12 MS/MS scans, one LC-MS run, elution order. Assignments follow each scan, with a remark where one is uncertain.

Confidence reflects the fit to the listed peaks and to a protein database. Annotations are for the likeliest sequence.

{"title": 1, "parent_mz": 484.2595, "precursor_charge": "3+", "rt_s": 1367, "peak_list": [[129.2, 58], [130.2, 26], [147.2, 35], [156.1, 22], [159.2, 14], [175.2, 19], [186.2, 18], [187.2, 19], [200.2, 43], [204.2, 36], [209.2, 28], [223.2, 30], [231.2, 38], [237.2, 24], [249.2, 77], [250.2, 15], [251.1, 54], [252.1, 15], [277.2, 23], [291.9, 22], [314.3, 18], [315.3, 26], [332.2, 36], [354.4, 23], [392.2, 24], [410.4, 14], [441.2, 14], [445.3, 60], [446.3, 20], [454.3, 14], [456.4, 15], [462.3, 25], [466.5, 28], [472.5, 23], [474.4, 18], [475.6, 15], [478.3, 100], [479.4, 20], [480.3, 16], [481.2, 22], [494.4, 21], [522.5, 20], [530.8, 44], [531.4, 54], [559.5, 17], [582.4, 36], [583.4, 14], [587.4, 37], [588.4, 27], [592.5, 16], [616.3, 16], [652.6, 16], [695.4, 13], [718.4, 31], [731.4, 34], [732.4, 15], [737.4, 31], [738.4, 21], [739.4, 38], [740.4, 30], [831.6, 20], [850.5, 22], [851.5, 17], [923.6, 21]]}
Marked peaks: p-H2O+++ (478.3), a2+ (249.2), y4+ (445.3), y1-H2O+ (129.2), y9++ (530.8), y10++ (587.4), y5+ (582.4), y2+ (204.2), y3+ (332.2), y1+ (147.2), y4++ (223.2), y3-NH3+ (315.3), y8++ (462.3), b2+ (277.2), y5++ (291.9), b7-H2O+ (850.5), b8-H2O++ (494.4), y8+ (923.6), y4+ M+1 (446.3), y2-NH3+ (187.2), y2-H2O+ (186.2), y3-H2O+ (314.3), b11++ (652.6), y5+ M+1 (583.4), y6+ (695.4)
Match: EFLHNNLHLQGK as its M+1 isotope
P(correct): 0.99

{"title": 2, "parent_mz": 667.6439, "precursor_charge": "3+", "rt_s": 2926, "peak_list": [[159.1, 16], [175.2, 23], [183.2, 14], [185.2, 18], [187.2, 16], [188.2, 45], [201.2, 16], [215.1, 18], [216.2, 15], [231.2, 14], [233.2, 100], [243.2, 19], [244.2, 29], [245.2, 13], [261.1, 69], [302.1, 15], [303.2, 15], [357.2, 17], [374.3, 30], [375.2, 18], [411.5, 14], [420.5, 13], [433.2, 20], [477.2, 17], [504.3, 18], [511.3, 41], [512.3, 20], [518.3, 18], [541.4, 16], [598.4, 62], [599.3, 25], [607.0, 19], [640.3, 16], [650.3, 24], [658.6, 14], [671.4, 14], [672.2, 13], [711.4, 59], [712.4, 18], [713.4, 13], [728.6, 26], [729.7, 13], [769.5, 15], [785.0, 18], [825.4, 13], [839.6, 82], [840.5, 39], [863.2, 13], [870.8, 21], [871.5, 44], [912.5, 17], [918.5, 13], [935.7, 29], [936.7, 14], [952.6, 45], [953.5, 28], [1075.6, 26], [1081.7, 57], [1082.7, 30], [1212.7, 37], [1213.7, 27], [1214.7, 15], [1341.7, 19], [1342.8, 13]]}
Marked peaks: a2+ (233.2), y7+ (839.6), b2+ (261.1), y5+ (598.4), y6+ (711.4), y9+ (1081.7), y8+ (952.6), y4+ (511.3), y7+ M+1 (840.5), y10+ (1212.7), y3+ (374.3), y9+ M+1 (1082.7), y16++ (935.7), y8+ M+1 (953.5), y10+ M+1 (1213.7), y12++ (728.6), y5+ M+1 (599.3), b4+ (433.2), b2-H2O+ (243.2), y11+ (1341.7), y10++ (607.0), y13++ (785.0), y6+ M+1 (712.4), y8++ (477.2), y9++ (541.4), y2+ (303.2), y11++ (671.4), y11+ M+1 (1342.8), y7++ (420.5)
Match: MEGDLNEMEIQLSHANR[+14.0157]
P(correct): 0.70

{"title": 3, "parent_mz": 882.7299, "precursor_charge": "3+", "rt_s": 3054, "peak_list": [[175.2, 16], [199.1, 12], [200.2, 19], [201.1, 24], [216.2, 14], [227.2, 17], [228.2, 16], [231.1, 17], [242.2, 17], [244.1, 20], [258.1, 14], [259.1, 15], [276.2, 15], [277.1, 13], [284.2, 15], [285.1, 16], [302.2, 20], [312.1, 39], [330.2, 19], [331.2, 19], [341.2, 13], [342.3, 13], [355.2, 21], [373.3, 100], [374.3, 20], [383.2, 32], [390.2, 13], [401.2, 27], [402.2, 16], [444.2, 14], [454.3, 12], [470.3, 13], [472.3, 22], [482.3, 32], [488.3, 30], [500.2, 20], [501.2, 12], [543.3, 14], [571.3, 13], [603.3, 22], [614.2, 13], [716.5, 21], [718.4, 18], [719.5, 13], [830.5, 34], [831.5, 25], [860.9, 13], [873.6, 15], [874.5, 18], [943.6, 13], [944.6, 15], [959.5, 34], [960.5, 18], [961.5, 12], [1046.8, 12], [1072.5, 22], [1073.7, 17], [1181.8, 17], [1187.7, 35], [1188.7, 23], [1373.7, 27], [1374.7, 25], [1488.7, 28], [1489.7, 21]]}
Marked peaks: y3+ (373.3), y10+ (1187.7), y7+ (830.5), y8+ (959.5), b4-H2O+ (383.2), b5-H2O+ (482.3), y4+ (488.3), y12+ (1373.7), b4+ (401.2), y12+ M+1 (1374.7), y10+ M+1 (1188.7), y9+ (1072.5), y5+ (603.3), y6+ (716.5), y3+ M+1 (374.3), b5+ (500.2), a3+ or y5++ (302.2), b3+ (330.2), y8+ M+1 (960.5), a2+ (231.1), y2+ (276.2), b2+ (259.1), b6+ (571.3), y4-H2O+ (470.3), b10+ (943.6)
Match: EEAAVATEAASQNGEDLENLDDPEK as its M+1 isotope
P(correct): 0.75
Not ruled out: EEAAVATEAASQN[+0.9840]GEDLENLDDPEK (confidence 0.20)

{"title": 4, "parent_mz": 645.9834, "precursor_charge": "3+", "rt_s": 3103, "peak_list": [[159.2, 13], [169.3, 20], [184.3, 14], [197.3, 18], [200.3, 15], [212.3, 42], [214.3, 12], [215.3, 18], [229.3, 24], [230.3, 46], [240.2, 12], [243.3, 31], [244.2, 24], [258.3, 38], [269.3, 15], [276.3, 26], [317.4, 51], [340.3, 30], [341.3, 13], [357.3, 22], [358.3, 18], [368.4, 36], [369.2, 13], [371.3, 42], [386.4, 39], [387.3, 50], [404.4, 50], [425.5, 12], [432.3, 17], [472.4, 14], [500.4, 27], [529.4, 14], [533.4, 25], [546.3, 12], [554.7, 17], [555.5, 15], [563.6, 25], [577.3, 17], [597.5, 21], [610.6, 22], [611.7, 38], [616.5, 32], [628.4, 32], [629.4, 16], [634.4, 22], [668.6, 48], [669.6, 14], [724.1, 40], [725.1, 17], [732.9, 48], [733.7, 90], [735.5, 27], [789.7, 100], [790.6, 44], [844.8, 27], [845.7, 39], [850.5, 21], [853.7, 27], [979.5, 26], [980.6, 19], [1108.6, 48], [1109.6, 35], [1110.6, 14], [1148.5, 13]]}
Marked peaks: y12++ (733.7), y3+ (317.4), y9+ (1108.6), b3+ (230.3), b3-H2O+ (212.3), y10++ (611.7), y6++ (368.4), y9+ M+1 (1109.6), b4-H2O+ (340.3), y6+ (735.5), y8+ (979.5), y7+ (850.5), y8+ M+1 (980.6), y4+ (432.3), y9++ (554.7), y3++ (159.2)
Match: AGTQIEN[+0.9840]IEEDFRDGLK
P(correct): 0.55
Not ruled out: AGTQ[+0.9840]IENIEEDFRDGLK (confidence 0.20); AGTQIENIEEDFRDGLK as its M+1 isotope (confidence 0.10)

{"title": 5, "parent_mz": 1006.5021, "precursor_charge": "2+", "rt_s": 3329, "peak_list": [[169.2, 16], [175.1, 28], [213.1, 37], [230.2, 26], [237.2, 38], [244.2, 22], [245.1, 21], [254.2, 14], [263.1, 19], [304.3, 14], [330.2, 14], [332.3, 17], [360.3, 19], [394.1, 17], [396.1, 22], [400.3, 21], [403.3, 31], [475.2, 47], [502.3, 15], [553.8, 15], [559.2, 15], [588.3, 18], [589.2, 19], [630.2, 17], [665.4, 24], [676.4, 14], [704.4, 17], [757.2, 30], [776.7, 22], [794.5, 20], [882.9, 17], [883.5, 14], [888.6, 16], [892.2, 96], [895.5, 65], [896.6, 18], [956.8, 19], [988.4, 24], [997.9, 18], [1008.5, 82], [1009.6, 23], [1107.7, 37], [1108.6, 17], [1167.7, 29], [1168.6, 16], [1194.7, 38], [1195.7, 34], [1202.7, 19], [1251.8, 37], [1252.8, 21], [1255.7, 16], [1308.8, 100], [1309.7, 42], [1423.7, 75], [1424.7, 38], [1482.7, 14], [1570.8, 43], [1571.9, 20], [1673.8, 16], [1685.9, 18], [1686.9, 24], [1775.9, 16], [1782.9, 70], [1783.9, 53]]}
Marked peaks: y12+ (1308.8), y16++ (892.2), y8+ (1008.5), y13+ (1423.7), y16+ (1782.9), y7+ (895.5), y16+ M+1 (1783.9), y14+ (1570.8), y12+ M+1 (1309.7), y10+ (1194.7), y13+ M+1 (1424.7), b2-NH3+ (213.1), y9+ (1107.7), y11+ (1251.8), y10+ M+1 (1195.7), y3+ (403.3), y1+ (175.1), b2+ (230.2), y5+ (665.4), y8+ M+1 (1009.6), y11+ M+1 (1252.8), y14+ M+1 (1571.9), y6+ (794.5), b5+ (589.2), y7+ M+1 (896.6), y15+ (1685.9), y9+ M+1 (1108.6), b6+ (704.4), y4+ (502.3), a14+ (1482.7), a6+ (676.4), y2+ (304.3)
Match: TKPDFDGGSVITEYVVER
P(correct): 0.99
Cleavage: one end was not made by the enzyme

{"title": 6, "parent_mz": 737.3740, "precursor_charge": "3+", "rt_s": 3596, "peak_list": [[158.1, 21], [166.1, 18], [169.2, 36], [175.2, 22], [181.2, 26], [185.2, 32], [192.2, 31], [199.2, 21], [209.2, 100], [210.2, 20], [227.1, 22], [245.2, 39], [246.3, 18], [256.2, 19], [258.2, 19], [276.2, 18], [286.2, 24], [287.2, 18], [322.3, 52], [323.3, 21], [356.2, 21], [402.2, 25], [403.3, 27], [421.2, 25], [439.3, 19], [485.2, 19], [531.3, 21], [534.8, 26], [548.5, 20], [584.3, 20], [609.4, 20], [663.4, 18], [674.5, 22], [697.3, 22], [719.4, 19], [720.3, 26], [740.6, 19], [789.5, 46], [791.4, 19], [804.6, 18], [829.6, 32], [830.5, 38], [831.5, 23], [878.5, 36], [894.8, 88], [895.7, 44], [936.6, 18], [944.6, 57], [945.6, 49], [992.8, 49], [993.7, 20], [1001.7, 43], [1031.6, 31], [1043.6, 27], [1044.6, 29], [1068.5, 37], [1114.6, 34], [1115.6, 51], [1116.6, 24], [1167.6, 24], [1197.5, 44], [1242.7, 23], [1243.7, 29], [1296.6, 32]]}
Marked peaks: b2+ (209.2), y8+ (944.6), b3+ (322.3), y17++ (1001.7), b7+ (830.5), y10+ (1114.6), y7+ (829.6), y11+ (1243.7), y9+ (1043.6), b4-H2O+ (403.3), a2+ (181.2), b13++ (720.3), b4+ (421.2), y3+ (402.2), b10+ (1167.6), y2-NH3+ (286.2), b7+ M+1 (831.5), y1+ (175.2), y4+ (531.3), b10++ (584.3)
Match: AHLVFDFHQ[+0.9840]AVDGLQEVQR
P(correct): 0.45
Not ruled out: AHLVFDFHQAVDGLQ[+0.9840]EVQR (confidence 0.30); AHLVFDFHQAVDGLQEVQR as its M+1 isotope (confidence 0.15)

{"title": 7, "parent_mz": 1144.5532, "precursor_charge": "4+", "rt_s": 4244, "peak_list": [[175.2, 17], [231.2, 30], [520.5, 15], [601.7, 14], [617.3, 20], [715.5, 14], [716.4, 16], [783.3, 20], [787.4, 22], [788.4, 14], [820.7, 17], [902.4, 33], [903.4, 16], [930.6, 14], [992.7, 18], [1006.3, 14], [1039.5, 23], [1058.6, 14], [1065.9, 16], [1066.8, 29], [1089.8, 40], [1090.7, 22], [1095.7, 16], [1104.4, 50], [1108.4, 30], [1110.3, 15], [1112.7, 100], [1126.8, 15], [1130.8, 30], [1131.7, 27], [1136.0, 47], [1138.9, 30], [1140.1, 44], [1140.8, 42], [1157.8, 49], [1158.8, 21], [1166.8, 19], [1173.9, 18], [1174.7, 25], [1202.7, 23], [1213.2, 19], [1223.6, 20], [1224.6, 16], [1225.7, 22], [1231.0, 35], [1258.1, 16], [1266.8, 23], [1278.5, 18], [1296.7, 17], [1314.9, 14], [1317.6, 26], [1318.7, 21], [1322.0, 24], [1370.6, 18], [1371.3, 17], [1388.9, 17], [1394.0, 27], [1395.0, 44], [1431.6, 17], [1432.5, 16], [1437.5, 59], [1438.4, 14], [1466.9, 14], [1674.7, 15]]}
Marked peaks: y38+++ (1437.5), p-H2O++++ (1140.1), b22++ (1231.0), y8+ (902.4), b20++ (1138.9), y11+ (1317.6), b21++ (1174.7), y35+++ or b24-H2O++ (1322.0), y10+ (1202.7), b23++ (1266.8), y9+ (1039.5), y7+ (787.4), y5+ (617.3), y24++ (1371.3), y1+ (175.2), y8+ M+1 (903.4), y6+ (716.4), y9++ or b9-H2O++ (520.5), b27+++ (1006.3), y7+ M+1 (788.4), b25+++ (930.6)
Match: KHEAFESDLAAHQDRVEQ[+0.9840]IAAIAQELNELDYHDAVNVNDR
P(correct): 0.25
Not ruled out: KHEAFESDLAAHQ[+0.9840]DRVEQIAAIAQELNELDYHDAVNVNDR (confidence 0.25); KHEAFESDLAAHQDRVEQIAAIAQELN[+0.9840]ELDYHDAVNVNDR (confidence 0.15); KHEAFESDLAAHQDRVEQIAAIAQELNELDYHDAVNVNDR as its M+1 isotope (confidence 0.10)

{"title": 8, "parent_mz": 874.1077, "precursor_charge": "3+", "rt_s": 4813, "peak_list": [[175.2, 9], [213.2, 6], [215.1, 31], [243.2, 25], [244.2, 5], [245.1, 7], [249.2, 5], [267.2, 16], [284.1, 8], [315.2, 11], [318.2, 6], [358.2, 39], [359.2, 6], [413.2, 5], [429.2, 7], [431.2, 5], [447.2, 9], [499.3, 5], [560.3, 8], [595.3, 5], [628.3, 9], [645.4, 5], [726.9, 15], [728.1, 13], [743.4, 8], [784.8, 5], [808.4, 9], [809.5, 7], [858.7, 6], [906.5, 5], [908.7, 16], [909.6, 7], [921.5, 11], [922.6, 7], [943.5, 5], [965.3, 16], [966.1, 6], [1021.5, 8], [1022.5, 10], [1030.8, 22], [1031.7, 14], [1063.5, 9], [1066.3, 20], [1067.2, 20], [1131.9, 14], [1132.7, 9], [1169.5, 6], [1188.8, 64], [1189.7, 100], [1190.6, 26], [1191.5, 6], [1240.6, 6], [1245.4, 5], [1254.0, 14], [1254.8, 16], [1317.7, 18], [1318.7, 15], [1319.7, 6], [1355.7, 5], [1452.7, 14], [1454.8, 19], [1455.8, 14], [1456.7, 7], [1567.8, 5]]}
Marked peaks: none made
Match: none found

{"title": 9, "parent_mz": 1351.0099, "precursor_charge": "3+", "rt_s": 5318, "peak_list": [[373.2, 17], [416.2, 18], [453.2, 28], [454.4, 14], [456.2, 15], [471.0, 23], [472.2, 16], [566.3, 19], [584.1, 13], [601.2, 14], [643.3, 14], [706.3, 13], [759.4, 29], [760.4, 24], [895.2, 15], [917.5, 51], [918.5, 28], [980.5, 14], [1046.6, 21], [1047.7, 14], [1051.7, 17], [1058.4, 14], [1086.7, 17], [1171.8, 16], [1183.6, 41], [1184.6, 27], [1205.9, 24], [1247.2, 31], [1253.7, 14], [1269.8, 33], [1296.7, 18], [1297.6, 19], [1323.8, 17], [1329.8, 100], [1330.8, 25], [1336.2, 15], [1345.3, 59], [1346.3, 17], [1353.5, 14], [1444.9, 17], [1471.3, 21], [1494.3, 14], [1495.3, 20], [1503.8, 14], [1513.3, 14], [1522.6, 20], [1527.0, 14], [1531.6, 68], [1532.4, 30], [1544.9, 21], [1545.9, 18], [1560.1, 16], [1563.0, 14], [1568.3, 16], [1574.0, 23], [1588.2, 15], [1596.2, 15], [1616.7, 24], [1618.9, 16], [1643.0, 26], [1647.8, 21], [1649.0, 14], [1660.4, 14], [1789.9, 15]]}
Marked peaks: y26++ (1531.6), b10+ (1183.6), y26-H2O++ (1522.6), y11+ (1297.6), y22++ (1296.7), y12+ (1444.9), b3+ (373.2), b18-H2O++ or b9+ (1086.7), b30+++ (1171.8), y27++ (1588.2), y15+ or y30++ (1789.9), b5-H2O+ (601.2)
Match: EDQVM[+15.9949]QQNPPKFDKIEDMAMLTFLHEPAVLYN[+0.9840]LK as its M+1 isotope
P(correct): 0.35
Not ruled out: EDQVM[+15.9949]QQNPPKFDKIEDMAMLTFLHEPAVLYNLK as its M+2 isotope (confidence 0.20); EDQVM[+15.9949]QQN[+0.9840]PPKFDKIEDMAMLTFLHEPAVLYNLK as its M+1 isotope (confidence 0.10); EDQVMQQNPPKFDKIEDM[+15.9949]AMLTFLHEPAVLYNLK as its M+2 isotope (confidence 0.10)

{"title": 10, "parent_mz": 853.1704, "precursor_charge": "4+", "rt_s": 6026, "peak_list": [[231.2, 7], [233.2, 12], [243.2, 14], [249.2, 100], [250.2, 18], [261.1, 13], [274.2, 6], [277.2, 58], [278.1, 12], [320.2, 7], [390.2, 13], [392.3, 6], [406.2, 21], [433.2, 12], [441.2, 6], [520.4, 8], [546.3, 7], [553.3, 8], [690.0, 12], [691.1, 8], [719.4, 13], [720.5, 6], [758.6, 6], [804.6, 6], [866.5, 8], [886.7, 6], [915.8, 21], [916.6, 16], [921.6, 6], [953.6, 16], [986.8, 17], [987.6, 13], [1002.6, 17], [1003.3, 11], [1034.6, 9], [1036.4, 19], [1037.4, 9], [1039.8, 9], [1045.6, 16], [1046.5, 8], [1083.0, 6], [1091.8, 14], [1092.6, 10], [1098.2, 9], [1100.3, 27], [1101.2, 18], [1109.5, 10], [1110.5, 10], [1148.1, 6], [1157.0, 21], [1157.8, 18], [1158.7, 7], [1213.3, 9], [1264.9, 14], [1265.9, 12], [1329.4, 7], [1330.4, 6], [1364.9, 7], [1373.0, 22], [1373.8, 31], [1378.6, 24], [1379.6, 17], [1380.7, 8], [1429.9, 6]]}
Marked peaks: a2+ (249.2), b2+ (277.2), y21++ (1100.3), y14+ (1378.6), y26++ or b25-H2O++ (1373.0), y22++ (1157.0), b3+ (406.2), y20++ (1036.4), y14+ M+1 (1379.6), y19++ (986.8), y29+++ (1045.6), y24++ (1264.9), y2-H2O+ (243.2), y2+ (261.1), y7+ (719.4), y14++ (690.0), y11+ (1109.5), y23++ (1213.3), y5+ (520.4), b4+ (553.3), y25++ (1329.4), y7+ M+1 (720.5), y25+++ (886.7), y15++ (758.6), y3+ (392.3)
Match: YLEFISECIIQVLQSKHPGDFGADAQGAMNK
P(correct): 0.99

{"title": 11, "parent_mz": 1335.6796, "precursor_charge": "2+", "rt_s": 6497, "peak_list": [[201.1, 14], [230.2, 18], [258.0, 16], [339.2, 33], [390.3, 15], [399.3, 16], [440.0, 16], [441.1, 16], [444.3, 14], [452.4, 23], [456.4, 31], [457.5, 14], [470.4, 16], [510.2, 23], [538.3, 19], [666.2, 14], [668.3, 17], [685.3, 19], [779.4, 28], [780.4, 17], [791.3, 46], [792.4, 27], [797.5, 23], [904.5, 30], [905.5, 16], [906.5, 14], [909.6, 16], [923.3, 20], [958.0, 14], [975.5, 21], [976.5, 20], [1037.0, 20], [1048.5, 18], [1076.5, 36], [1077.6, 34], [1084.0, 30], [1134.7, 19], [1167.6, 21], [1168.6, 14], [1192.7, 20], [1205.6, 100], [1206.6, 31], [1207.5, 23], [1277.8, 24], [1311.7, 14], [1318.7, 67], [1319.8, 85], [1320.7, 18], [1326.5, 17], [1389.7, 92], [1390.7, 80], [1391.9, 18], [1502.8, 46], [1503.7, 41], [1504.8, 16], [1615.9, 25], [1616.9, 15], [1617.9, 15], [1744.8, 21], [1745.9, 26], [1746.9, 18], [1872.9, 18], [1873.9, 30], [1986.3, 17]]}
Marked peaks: y11+ (1205.6), y13+ (1389.7), y13+ M+1 (1390.7), y12+ (1318.7), y7+ (791.3), y14+ (1502.8), y14+ M+1 (1503.7), y10+ (1076.5), y11+ M+1 (1206.6), y8+ (904.5), b7-H2O+ (779.4), y7+ M+1 (792.4), y16+ M+1 (1745.9), y15+ (1615.9), b7+ (797.5), b10+ (1167.6), y9+ (975.5), y16+ (1744.8), b5-H2O+ (538.3), y17+ (1872.9), p-H2O++ (1326.5), y8+ M+1 (905.5), y15+ M+1 (1616.9), b10+ M+1 (1168.6), b6-H2O+ (666.2)
Match: EDTPIQLQELLALETALGGQC[+57.0215]VDR as its M+1 isotope
P(correct): 0.98

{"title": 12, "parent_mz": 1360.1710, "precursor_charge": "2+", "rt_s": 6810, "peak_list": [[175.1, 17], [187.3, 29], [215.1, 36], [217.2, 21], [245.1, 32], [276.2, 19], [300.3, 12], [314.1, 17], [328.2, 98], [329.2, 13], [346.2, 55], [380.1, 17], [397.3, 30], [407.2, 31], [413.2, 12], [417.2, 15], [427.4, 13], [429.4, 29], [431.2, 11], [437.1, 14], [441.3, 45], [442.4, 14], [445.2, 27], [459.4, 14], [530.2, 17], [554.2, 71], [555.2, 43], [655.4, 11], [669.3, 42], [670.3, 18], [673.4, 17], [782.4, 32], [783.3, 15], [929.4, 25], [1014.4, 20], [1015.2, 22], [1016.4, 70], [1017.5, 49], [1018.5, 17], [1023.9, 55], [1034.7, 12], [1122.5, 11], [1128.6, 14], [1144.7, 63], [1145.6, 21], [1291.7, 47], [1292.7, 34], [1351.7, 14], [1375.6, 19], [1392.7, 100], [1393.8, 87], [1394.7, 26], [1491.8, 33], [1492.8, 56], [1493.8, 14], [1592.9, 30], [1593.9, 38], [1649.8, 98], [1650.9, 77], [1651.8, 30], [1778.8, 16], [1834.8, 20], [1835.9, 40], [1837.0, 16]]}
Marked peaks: y11+ (1392.7), b3-H2O+ (328.2), y14+ (1649.8), y11+ M+1 (1393.8), y14+ M+1 (1650.9), y4+ (554.2), y8+ (1016.4), y9+ (1144.7), b3+ (346.2), y18++ (1023.9), y8+ M+1 (1017.5), y10+ (1291.7), b4-H2O+ (441.3), y5+ (669.3), y10+ M+1 (1292.7), y12+ (1491.8), b2+ (245.1), y6+ (782.4), y3+ (407.2), y13+ (1592.9), y7+ (929.4), a2+ (217.2), y9+ M+1 (1145.6), y16+ (1834.8), y11-NH3+ (1375.6), y2+ (276.2), y5+ M+1 (670.3), b6+ (673.4), y1+ (175.1), y6+ M+1 (783.3), b4-H2O+ M+1 (442.4), b4+ (459.4), a4+ (431.2), b6-H2O+ (655.4)
Match: IMTLVDPNGQGTVTFQSFIDFMTR as its M+1 isotope
P(correct): 0.65
Not ruled out: IMTLVDPN[+0.9840]GQGTVTFQSFIDFMTR (confidence 0.20)

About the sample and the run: Organism: Homo sapiens. Sample conditions: material: skeletal muscle biopsy; clinical group: healthy (no neuromuscular disorder); extract: whole tissue protein lysate, tryptic digest. The digest was prepared with trypsin. Precursors were fragmented using HCD; instrument: Orbitrap Fusion Lumos. Fragment masses are of low resolution, good to about 0.5 m/z.